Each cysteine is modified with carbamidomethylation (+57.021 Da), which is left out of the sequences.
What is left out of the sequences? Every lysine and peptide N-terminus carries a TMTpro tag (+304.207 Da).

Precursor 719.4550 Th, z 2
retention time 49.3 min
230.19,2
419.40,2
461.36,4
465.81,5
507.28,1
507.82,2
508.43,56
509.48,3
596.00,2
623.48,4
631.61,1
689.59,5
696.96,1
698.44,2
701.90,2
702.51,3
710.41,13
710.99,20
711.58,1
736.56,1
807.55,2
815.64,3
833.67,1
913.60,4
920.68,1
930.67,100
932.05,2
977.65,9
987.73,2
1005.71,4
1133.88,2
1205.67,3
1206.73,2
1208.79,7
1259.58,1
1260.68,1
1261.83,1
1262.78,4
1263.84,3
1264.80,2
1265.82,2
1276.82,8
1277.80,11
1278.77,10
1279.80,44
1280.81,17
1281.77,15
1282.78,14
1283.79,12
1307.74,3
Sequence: RGIALDGK
Estimated probability: 70%
Could also be: RGLALDGK (confidence 30%)
The I/L forms fit the peaks equally well.
Neutral mass: 1436.895 Da
Peak identities, taking the likeliest candidate:
461.36 b1
465.81 b6^2
508.43 y2
509.48 y2 M+1
623.48 y3
702.51 b4
710.41 precursor-H2O^2
815.64 b5
913.60 b6-NH3
930.67 b6
977.65 y7

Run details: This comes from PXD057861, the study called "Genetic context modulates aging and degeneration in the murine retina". In terms of species, the sample is from Mus musculus. Recorded for this sample: material: retina; mixed conditions: nine mouse strains at 4, 12 and 18 months, both sexes, plus pooled carrier channel. The digest was prepared with trypsin. Fragmentation by CID; spectra measured on Orbitrap Eclipse. Fragments were measured at unit resolution, so match them within 0.5 m/z.